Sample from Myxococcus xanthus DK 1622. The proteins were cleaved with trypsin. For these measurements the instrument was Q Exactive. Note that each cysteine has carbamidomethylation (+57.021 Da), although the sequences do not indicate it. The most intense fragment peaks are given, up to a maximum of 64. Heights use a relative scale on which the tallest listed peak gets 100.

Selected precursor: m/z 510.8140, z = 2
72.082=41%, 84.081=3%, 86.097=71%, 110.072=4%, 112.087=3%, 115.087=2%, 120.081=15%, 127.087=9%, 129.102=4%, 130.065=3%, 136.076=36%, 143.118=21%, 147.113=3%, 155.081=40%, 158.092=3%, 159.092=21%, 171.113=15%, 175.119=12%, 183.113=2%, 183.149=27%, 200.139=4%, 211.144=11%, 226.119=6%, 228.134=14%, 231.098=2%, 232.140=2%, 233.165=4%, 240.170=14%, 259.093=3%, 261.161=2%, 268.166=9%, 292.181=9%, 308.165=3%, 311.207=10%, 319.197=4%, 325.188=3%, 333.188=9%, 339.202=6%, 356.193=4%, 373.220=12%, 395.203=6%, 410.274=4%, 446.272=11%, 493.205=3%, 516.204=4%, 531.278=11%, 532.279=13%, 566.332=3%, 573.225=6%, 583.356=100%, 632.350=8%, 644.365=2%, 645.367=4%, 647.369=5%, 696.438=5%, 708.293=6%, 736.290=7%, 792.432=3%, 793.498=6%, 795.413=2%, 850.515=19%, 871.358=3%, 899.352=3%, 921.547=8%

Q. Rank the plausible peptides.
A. VAGPIPLPTR (high)

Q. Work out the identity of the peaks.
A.
Imm-V 72.082
Imm-L/I 86.097
Imm-R-NH3 112.087
int(GP-CO) 127.087
a2 143.118
int(GP) 155.081
y1-NH3 158.092
b2 171.113
y1 175.119
int(PI-CO) 183.149
a3 200.139
int(PI) 211.144
int(AGP) 226.119
b3 228.134
int(GPI) 268.166
y5(2+) 292.181
b4 325.188
int(AGPI) 339.202
y3-NH3 356.193
y3 373.220
y5-NH3 566.332
y5 583.356
y6 696.438
y7 793.498
y8 850.515
y9 921.547
Looks chimeric with: RDEDGYYWITGR, 3+, precursor 510.90. Ions: y2 232.140, y3 333.188, y4 446.272, b4 516.204, b5 573.225, y5 632.350, b6 736.290, y6 795.413, b7 899.352